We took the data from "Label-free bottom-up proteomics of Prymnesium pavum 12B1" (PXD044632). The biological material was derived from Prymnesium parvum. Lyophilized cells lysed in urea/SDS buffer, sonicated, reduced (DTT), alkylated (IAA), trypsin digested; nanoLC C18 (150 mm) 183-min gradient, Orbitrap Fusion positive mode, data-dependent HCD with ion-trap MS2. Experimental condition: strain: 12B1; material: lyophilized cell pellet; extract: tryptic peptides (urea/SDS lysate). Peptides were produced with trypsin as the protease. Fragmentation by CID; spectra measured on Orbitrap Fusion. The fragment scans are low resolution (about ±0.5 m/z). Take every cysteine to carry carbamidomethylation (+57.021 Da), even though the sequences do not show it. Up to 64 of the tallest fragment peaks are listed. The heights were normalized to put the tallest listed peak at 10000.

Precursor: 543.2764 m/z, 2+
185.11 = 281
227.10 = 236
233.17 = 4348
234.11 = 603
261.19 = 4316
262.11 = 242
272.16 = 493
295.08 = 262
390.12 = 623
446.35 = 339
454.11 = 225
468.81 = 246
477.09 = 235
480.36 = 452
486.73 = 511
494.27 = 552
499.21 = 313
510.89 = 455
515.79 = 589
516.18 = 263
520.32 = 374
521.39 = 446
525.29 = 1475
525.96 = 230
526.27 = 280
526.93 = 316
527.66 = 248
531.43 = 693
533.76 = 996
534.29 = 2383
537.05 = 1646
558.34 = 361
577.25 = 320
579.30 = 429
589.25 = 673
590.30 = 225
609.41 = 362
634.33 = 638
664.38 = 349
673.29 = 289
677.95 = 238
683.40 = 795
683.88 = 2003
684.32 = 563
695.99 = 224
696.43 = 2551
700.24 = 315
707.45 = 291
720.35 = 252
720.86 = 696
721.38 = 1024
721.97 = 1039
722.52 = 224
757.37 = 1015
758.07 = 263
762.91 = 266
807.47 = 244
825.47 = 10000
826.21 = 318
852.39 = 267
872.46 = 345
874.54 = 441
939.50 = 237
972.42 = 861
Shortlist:
1. LFESDFLSK [0.99]
Chemical formula: C51H76N10O16; Theoretical neutral mass: 1084.5441 Da; Precursor mass error: -5.4 ppm; Bonds covered: 7 of 8; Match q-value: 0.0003; Source protein: Cyclic nucleotide-binding domain-containing protein (AB1Y20_019901, A0AB34JVT6); Order taken from the database: F6-L7
Peak identities:
  825.47 y7
  233.17 a2
  261.19 b2
  696.43 y6
  534.29 p-H2O^2
  721.38 b6-H2O
  972.42 y8
  390.12 b3
  494.27 y4
  609.41 y5
  852.39 b7
  939.50 b8